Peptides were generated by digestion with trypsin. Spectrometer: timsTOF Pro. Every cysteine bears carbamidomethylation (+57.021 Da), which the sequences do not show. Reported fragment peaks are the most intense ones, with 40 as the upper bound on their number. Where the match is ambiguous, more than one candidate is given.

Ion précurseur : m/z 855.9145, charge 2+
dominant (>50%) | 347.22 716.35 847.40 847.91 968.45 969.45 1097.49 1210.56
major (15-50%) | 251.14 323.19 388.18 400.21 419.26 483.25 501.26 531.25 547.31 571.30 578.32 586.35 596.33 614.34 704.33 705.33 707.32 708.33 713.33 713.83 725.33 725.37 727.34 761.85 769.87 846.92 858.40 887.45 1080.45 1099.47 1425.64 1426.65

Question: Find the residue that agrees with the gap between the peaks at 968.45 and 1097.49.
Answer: The peaks are 129.04 apart, matching glutamate (E) with residue mass 129.04.

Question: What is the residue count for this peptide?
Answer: Number of residues: 15.

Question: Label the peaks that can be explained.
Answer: 347.22 y3 +ISK, 547.31 y5 +EA, 707.32 y6 +C, 968.45 y8 +NF, 1097.49 y9 +E, 1210.56 y10 +L, 1425.64 y12 +NT, 713.33 y12²⁺, 769.87 y13²⁺ +I, 400.21 b4, 501.26 b5 +T, 614.34 b6 +L, 1080.45 y9-NH3, 704.33 y12-H2O²⁺, 483.25 b5-H2O, 596.33 b6-H2O, 725.37 b7-H2O, 586.35 a6, 846.92 parent-H2O²⁺, 847.40 parent-NH3²⁺, 713.83 y12²⁺ 13C, 847.91 parent-NH3²⁺ 13C, 969.45 y8 13C, 1426.65 y12 13C

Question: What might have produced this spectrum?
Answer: TAINTLENFCEAISK, firm

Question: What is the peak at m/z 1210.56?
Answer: m/z 1210.56, ion y10, the last 10 residues (LENFCEAISK), charge 1+.

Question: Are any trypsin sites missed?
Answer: None were missed.